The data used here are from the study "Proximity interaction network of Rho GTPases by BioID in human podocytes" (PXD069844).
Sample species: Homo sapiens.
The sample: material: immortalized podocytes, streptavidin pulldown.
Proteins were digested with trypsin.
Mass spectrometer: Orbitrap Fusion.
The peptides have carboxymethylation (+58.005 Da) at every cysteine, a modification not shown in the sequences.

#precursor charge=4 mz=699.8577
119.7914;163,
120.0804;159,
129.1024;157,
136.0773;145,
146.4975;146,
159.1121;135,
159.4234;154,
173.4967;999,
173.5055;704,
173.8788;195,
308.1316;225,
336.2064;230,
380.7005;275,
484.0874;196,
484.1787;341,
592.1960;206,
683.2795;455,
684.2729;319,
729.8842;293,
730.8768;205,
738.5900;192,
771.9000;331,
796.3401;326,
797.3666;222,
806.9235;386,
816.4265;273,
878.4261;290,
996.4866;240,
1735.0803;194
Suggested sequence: VVHLLNDQHM[+15.9949]GVVTAAVSLITCLCK (low, 60%)
Marked peaks: y1-H2O (129.10), y2 (308.13), b3 (336.21), y5 (683.28), b13^2+ (729.88), b14-NH3^2+ (771.90), b15-H2O^2+ (806.92), y8 (996.49)